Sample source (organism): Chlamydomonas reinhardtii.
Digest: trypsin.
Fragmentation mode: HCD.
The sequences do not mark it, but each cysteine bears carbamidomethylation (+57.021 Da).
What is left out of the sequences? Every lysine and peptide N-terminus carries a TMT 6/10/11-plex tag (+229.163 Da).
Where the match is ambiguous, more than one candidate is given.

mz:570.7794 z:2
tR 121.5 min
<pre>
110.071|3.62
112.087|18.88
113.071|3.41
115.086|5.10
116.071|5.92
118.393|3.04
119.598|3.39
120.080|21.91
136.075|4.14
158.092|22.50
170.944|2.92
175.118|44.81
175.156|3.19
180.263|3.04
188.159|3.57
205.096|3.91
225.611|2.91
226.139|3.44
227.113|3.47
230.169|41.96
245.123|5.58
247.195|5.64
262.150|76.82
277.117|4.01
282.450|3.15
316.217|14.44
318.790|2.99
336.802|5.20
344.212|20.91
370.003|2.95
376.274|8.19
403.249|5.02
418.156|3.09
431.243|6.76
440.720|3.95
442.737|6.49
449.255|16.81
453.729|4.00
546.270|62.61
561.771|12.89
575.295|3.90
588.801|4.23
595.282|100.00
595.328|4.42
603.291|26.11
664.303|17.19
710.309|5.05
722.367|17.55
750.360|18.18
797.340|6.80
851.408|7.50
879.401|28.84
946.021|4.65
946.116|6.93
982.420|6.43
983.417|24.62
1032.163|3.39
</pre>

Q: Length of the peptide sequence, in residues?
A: Peptide length = 8 residues.

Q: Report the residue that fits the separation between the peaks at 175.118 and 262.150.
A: The residue matching the gap of 87.032 is serine (S), residue mass 87.032.

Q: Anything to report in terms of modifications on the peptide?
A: Yes, the peptide carries deamidation on N3.

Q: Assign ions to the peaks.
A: y1 +R at 175.12, y2 +S at 262.15, y5 +GFE at 595.28, y6 +N[+0.9840] at 710.31, y7 +S at 797.34, b1 +N at 344.21, b2 +S at 431.24, b3 +N[+0.9840] at 546.27, b4 +G at 603.29, b5 +F at 750.36, b6 +E at 879.40, y1-17 at 158.09, y2-17 at 245.12, a1 at 316.22, a2 at 403.25, a4 at 575.30, a5 at 722.37, a6 at 851.41, precursor-18^2 at 561.77, internal-GF at 205.10, internal-FE at 277.12, imm. R-17 at 112.09, imm. F at 120.08, cleaved tag at 230.17

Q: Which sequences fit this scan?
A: NSN[+0.9840]GFESR
Est. probability: 0.99